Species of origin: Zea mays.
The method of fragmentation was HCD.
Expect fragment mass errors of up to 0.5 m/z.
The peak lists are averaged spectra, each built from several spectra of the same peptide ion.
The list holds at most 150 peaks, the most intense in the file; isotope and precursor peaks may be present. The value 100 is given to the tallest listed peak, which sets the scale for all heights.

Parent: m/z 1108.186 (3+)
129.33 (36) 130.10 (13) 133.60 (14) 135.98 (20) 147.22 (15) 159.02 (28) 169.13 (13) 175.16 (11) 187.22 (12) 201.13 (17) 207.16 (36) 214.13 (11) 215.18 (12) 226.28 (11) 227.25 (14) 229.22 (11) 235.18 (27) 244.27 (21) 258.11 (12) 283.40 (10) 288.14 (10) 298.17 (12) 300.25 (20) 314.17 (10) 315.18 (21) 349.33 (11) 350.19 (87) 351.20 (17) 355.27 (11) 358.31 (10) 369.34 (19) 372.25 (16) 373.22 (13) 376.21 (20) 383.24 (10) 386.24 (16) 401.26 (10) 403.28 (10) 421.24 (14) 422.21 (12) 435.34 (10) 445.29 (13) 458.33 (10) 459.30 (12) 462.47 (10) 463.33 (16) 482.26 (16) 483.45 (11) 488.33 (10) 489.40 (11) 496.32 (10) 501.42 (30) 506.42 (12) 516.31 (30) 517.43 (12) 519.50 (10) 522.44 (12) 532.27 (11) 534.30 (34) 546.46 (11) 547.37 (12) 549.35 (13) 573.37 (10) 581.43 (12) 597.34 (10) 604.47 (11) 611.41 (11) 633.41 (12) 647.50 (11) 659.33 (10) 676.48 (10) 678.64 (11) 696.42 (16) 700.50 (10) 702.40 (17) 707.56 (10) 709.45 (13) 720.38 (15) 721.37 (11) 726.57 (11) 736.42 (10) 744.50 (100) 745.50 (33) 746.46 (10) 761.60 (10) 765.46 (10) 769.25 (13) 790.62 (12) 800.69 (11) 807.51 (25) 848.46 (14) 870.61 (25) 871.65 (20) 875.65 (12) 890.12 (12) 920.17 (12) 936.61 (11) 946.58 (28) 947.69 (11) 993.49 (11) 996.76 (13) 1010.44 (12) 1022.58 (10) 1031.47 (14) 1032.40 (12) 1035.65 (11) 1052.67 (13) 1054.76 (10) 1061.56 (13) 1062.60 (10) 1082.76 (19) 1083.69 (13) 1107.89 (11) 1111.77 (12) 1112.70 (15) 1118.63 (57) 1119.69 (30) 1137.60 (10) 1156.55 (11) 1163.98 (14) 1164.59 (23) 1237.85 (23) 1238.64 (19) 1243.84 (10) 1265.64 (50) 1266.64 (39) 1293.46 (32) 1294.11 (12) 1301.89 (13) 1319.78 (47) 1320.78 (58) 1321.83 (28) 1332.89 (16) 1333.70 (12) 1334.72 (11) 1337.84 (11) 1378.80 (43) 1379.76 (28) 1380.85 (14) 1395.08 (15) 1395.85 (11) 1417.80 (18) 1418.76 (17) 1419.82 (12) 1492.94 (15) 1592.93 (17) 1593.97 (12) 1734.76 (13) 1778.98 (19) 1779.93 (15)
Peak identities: y1 147.22; y2 244.27; y3 372.25; y4 459.30; y5 546.46; y6 647.50; y7 744.50; y9 946.58; y10 1061.56; y11 1118.63; y12 1265.64; y13 1378.80; y15 1592.93; y17 1778.98; y17^2+ 890.12; y20^2+ 1054.76; y22^2+ 1164.59; b2 235.18; b3 350.19; b4 463.33; b5 534.30; b6 720.38; b7 848.46; y2-NH3 227.25; y3-NH3 355.27; b4-H2O 445.29; b5-H2O 516.31; b6-H2O 702.40; a2 207.16; a4 435.34; b3 isotope 351.20; b5-H2O isotope 517.43; y7 isotope 745.50; y9 isotope 947.69; y10 isotope 1062.60; y11 isotope 1119.69; y12 isotope 1266.64; y13 isotope 1379.76; y15 isotope 1593.97; y17 isotope 1779.93
Assignment: SFDLAWQFYGDN(deam)VGETILFGDSDPTSSKPK
How sure: 0.90
Other candidates: SFDLAWQ(deam)FYGDNVGETILFGDSDPTSSKPK [0.10]
Calculated monoisotopic mass: 3321.5354 Da | Matched intensity: 38% | Bond coverage: 22 of 29